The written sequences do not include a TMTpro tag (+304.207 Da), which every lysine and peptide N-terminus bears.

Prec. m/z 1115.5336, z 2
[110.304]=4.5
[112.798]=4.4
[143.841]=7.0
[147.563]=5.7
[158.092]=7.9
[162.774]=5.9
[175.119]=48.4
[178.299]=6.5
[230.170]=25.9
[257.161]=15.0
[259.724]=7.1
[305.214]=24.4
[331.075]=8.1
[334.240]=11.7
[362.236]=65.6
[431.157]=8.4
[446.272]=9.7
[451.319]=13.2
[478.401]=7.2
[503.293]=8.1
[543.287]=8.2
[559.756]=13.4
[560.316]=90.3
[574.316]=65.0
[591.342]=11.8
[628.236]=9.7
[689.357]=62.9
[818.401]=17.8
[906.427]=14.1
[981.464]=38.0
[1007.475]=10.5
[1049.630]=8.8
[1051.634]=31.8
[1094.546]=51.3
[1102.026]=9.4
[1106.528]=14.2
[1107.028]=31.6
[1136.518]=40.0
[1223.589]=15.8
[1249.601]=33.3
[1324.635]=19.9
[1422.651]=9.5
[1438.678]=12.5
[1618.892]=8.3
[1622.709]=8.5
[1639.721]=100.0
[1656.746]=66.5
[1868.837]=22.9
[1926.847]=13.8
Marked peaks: 158.092: y1-NH3, 175.119: y1, 257.161: y2-NH3, 305.214: whole tag, 334.240: a1, 362.236: b1, 431.157: int PDW[Dioxidation], 446.272: y4, 503.293: y5, 543.287: y6-NH3, 560.316: y6, 574.316: b3, 689.357: y7, 818.401: y8, 906.427: b5, 981.464: y9, 1007.475: b6, 1094.546: y10, 1106.528: prec-H2O++, 1107.028: prec-NH3++, 1136.518: b7, 1223.589: y11, 1249.601: b8, 1324.635: y12, 1438.678: y13, 1639.721: y14-NH3, 1656.746: y14, 1868.837: y16
Interpretation: GPDW[Dioxidation]NTELYEEGGATVR [high, 90%]
Chemical formula: C90[13C]7H145N23[15N]2O35 | Theoretical neutral mass: 2229.0510 Da | Error: +0.7 ppm | Bond coverage: 13 of 16 | Source protein: Phosphorylase b kinase regulatory subunit alpha, skeletal muscle isoform (Phka1, P18826) | Protein positions: 792-808 | Observed mass: 2229.053 Da | Residues the ladder does not order: P2-D3, A14-V16

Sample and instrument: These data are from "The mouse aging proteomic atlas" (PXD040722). Sample source (organism): Mus musculus. Conditions of this sample: strain: C57BL/6J; genotype: wild type; mixed in run: ages 6, 15, 24 and 30 months. Digestion of the proteins employed trypsin. Mass spectrometer: Orbitrap Fusion Lumos.